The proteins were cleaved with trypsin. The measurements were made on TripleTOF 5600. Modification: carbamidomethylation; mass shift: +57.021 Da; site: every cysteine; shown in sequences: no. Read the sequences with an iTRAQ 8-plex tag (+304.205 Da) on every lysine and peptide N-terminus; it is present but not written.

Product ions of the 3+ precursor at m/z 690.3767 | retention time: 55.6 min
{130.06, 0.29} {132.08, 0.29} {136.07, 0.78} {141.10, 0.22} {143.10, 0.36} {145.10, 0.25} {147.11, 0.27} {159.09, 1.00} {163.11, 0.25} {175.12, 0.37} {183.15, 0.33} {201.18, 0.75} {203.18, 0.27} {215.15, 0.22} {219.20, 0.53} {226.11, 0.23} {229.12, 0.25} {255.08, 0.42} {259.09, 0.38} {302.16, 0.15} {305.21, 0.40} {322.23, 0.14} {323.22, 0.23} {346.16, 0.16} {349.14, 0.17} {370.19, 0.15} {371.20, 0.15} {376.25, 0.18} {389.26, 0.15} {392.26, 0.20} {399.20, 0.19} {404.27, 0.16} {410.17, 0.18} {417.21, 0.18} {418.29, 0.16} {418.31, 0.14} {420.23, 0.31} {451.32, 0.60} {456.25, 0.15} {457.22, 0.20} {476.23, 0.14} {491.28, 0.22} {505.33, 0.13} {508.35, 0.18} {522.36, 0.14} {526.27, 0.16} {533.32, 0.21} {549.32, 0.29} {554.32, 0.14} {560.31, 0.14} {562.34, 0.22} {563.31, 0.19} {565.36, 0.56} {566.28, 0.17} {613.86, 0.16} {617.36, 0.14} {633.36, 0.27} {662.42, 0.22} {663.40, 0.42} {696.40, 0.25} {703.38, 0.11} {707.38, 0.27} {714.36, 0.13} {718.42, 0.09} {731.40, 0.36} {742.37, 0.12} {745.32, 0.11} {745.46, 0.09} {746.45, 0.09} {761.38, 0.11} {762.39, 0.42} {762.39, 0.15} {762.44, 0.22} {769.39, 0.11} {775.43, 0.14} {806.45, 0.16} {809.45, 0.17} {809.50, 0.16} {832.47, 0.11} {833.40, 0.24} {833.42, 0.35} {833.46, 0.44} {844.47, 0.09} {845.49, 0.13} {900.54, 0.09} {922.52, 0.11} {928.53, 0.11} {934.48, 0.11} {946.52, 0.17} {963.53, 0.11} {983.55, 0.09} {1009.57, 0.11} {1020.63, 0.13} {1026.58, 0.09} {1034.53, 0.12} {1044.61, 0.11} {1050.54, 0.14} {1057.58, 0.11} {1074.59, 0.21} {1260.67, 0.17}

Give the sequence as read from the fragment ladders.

The precursor is at m/z 690.3767, its charge is 3+, and its neutral mass is 2068.108 Da.

y ions, from the C-terminus, starting at water plus a proton (19.018):
y1 451.32: +432.30 = K(+304.21)
y2 508.35: +57.03 = G
y3 565.36: +57.01 = G
y4 696.40: +131.04 = M
Going from the last y ion to the whole peptide (MH+): 1372.72 = a gap of unknown composition

b ladder from the N-terminus, baseline proton = 1.007:
b1 420.23: +419.22 = D with the terminal +304.21
b2 491.28: +71.05 = A
b(n) 762.39: +271.11 = a gap (could be D + R, in either order)
b(n) 833.42: +71.03 = A
b(n) 946.52: +113.10 = L/I
b(n) 1074.59: +128.07 = Q
b(n) 1260.67: +186.08 = W

b 1260.67 plus y 696.40 differs from the neutral mass plus two protons by 113.05 = L/I

Partial sequence: DA[gap 271.11]ALQWLMGGK. L stands for leucine or isoleucine, which have the same mass.

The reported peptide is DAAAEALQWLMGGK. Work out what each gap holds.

271.11 Da is AAE, whose residues add up to 271.117.
Calculated mass 2068.124 Da; observed 2068.108 Da.

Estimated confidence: almost certain
Peaks accounted for: 159.09: W immonium, 305.21: intact tag, 420.23: b1, 451.32: y1, 491.28: b2, 508.35: y2, 565.36: y3, 696.40: y4, 762.39: b5, 833.42: b6, 946.52: b7, 1074.59: b8, 1260.67: b9